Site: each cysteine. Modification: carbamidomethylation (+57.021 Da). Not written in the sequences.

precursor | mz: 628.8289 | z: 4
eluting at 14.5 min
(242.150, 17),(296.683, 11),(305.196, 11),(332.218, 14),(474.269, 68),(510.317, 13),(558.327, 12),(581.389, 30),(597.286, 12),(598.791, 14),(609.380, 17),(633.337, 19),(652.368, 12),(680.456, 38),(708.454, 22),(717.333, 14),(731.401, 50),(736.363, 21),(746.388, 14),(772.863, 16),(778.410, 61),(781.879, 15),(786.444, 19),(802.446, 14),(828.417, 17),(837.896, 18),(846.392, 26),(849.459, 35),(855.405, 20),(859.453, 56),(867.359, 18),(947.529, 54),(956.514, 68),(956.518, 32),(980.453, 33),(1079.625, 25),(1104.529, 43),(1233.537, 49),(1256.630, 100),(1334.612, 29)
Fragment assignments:
ion	m/z
y6	731.401
y9	1104.529
y10	1233.537
y11	1334.612
y12 2+	717.333
y14 2+	846.392
b4	510.317
b5	609.380
b5 2+	305.196
b6	708.454
b9	1079.625
y13-H2O 2+	772.863
b5-NH3 2+	296.683
a5	581.389
a6	680.456
Candidate: RKPQVVIEEVTEEDEQKEQAK (0.90)
Mods: none
Monoisotopic mass: 2511.2817 Da
Mass error: +1.9 ppm
From protein: FK506-binding protein (CHLRE_14g616100v5, A0A2K3CXM5)
Residues: 185-205
Taxon: Chlamydomonas reinhardtii

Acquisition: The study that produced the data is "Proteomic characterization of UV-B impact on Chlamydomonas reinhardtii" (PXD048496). Organism(s): Chlamydomonas reinhardtii. Conditions of this sample: material: cells, membrane-enriched pellet; treatment: UV-B; time: 16 h; medium: High Salt Medium. Protein cleavage by trypsin. The mass spectrometer used for acquisition was Q Exactive HF.